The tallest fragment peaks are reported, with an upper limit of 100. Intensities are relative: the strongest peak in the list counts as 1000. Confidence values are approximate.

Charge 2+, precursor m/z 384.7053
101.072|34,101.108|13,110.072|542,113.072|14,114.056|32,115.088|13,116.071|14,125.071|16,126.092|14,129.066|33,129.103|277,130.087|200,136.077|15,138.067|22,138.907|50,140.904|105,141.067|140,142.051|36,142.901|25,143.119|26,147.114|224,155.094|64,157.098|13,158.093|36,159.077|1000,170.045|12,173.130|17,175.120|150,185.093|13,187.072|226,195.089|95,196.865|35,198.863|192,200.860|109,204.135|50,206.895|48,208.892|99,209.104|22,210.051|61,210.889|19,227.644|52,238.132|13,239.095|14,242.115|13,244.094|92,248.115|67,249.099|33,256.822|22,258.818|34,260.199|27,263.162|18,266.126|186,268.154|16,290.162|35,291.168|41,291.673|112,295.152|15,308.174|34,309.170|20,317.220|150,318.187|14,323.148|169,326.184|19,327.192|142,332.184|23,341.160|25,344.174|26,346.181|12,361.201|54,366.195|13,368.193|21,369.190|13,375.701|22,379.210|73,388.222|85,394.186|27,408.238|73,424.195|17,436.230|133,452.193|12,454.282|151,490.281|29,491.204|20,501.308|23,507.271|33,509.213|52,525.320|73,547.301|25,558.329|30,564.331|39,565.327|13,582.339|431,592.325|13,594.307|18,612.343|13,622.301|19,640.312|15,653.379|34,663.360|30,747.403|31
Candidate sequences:
1. DAGAHGLK, probability 99%
Mods: none
Chemical formula: C32H53N11O11
Monoisotopic mass: 767.3926 Da
Precursor error: +4.5 ppm
Intensity explained: 64%
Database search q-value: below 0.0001
Protein: Aconitate hydratase, mitochondrial (ACO1, P82611)
Location: 400-407
Taxon: Candida albicans
Order not fixed by the main ion series: none
Marked peaks: 147.114: y1 +K, 260.199: y2 +L, 317.220: y3 +G, 454.282: y4 +H, 227.644: y4(2+), 525.320: y5 +A, 263.162: y5(2+), 582.339: y6 +G, 291.673: y6(2+), 653.379: y7 +A, 327.192: y7(2+), 187.072: b2 +DA, 244.094: b3 +G, 452.193: b5 +AH, 509.213: b6 +G, 622.301: b7 +L, 129.103: y1-18, 130.087: y1-17, 491.204: b6-18, 159.077: a2, 424.195: a5, 594.307: a7, 375.701: precursor-18(2+), 101.072: int AG-28, 129.066: int AG, 195.089: int HG, 209.104: int AH, 266.126: int GAH, 308.174: int HGL, 323.148: int GAHG, 379.210: int AHGL, 101.108: imm. K, 110.072: imm. H

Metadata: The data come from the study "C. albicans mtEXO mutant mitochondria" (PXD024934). Origin (species): Candida albicans. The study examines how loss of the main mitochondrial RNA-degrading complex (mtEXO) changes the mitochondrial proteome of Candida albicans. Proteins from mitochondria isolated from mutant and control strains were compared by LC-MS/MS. Conditions of this sample: material: isolated mitochondria; extract: FASP trypsin digest. Enzymatic digestion was performed using trypsin. Run on LTQ Orbitrap Elite, fragmented with HCD.